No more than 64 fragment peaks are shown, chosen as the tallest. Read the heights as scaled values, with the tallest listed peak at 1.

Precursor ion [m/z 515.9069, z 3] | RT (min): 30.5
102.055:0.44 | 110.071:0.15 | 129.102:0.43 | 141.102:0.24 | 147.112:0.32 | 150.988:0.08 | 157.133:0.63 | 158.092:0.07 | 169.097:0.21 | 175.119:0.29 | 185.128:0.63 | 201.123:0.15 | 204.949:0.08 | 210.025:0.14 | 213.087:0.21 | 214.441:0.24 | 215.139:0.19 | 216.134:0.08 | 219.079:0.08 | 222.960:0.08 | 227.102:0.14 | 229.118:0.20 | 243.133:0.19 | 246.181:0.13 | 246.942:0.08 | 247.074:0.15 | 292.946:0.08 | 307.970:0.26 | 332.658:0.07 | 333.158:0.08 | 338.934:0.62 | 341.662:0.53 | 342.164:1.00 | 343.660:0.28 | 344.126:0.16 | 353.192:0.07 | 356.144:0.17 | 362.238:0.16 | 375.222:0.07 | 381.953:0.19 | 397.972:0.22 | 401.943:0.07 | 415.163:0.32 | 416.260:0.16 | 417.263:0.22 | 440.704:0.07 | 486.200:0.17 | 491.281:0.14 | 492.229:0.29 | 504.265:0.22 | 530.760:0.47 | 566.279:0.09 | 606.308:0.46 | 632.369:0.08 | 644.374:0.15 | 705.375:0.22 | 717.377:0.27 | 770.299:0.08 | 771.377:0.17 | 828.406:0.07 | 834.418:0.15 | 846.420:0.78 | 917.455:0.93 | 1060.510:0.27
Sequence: APDMAPEEVDESKK, 99%
Mods: none; Elemental formula: C64H104N16O26S; Calculated mass: 1544.7028 Da; Precursor error: -2.6 ppm; Share of listed intensity explained: 31%; Taxon: Mus musculus; Neutral mass: 1544.699 Da
Assignments:
102.055:0.44 Imm-E | 110.071:0.15 unknown | 129.102:0.43 y1-H2O | 141.102:0.24 a2 | 147.112:0.32 y1 | 150.988:0.08 unknown | 157.133:0.63 unknown | 158.092:0.07 unknown | 169.097:0.21 b2 | 175.119:0.29 unknown | 185.128:0.63 unknown | 201.123:0.15 unknown | 204.949:0.08 unknown | 210.025:0.14 unknown | 213.087:0.21 unknown | 214.441:0.24 unknown | 215.139:0.19 unknown | 216.134:0.08 unknown | 219.079:0.08 unknown | 222.960:0.08 unknown | 227.102:0.14 unknown | 229.118:0.20 unknown | 243.133:0.19 unknown | 246.181:0.13 unknown | 246.942:0.08 unknown | 247.074:0.15 unknown | 292.946:0.08 unknown | 307.970:0.26 unknown | 332.658:0.07 unknown | 333.158:0.08 unknown | 338.934:0.62 unknown | 341.662:0.53 unknown | 342.164:1.00 unknown | 343.660:0.28 unknown | 344.126:0.16 internal PDM | 353.192:0.07 y6^2 | 356.144:0.17 internal PEE | 362.238:0.16 y3 | 375.222:0.07 unknown | 381.953:0.19 unknown | 397.972:0.22 unknown | 401.943:0.07 unknown | 415.163:0.32 b4 | 416.260:0.16 unknown | 417.263:0.22 unknown | 440.704:0.07 unknown | 486.200:0.17 b5 | 491.281:0.14 y4 | 492.229:0.29 y13^3 | 504.265:0.22 unknown | 530.760:0.47 y9^2 | 566.279:0.09 y10^2 | 606.308:0.46 y5 | 632.369:0.08 unknown | 644.374:0.15 unknown | 705.375:0.22 y6 | 717.377:0.27 unknown | 770.299:0.08 unknown | 771.377:0.17 unknown | 828.406:0.07 unknown | 834.418:0.15 y7 | 846.420:0.78 unknown | 917.455:0.93 unknown | 1060.510:0.27 y9
Probably co-isolated: IAENVEEVK (2+, m/z 515.77): b2 185.128, y2 246.181, y3 375.222, y4 504.265, y6 717.377, y7 846.420, y8 917.455

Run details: The specimen is from Mus musculus. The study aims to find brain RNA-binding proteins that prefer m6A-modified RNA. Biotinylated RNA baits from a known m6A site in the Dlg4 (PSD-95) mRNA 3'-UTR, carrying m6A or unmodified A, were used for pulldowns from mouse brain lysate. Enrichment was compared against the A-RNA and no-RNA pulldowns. Recorded for this sample: material: brain lysate; extract: RNA pulldown eluate (biotin elution). Protease: trypsin. The instrument was Q Exactive HF.